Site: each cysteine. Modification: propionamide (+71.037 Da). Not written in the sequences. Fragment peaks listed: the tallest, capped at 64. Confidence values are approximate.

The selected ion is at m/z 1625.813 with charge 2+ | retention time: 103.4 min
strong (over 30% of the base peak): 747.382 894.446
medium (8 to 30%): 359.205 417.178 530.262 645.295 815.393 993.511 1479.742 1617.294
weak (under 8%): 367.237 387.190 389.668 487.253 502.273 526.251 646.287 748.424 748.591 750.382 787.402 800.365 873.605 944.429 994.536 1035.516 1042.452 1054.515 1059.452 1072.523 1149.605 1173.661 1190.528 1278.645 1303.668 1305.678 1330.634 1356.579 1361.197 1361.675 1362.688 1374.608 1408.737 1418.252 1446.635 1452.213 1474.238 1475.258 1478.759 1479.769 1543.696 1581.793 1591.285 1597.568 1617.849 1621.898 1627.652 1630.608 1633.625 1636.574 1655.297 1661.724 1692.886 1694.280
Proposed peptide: CELIN[Deamidated]GIEDESVALTLSLEGVVFPYQPSR
Probability correct: 99%
Other contenders: none found
Mods: deamidation on N5 | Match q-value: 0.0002 | From protein: Hyaluronan and proteoglycan link protein 2 (HAPLN2, Q9GZV7) | Residues: 128-156 | Neutral mass: 3249.611 Da
Identified fragments: 359.205 y3, 487.253 y4, 747.382 y6, 894.446 y7, 993.511 y8, 1149.605 y10, 1278.645 y11, 1478.759 y13, 1692.886 y15, 1303.668 y24^2+, 1361.197 y25^2+, 417.178 b3, 530.262 b4, 645.295 b5, 815.393 b7, 944.429 b8, 1059.452 b9, 1374.608 b12, 1408.737 y26-H2O^2+, 1042.452 b9-NH3, 1356.579 b12-H2O, 787.402 a7, 1617.294 prec-NH3^2+, 1479.769 y13 iso1

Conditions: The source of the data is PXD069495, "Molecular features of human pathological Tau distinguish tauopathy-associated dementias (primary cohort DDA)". The analysed material came from Homo sapiens. The sample: material: cerebral cortex; clinical group: Alzheimer disease; extract: sarkosyl-insoluble fraction. The digest was prepared with trypsin. Measurements were performed with timsTOF Pro as the instrument.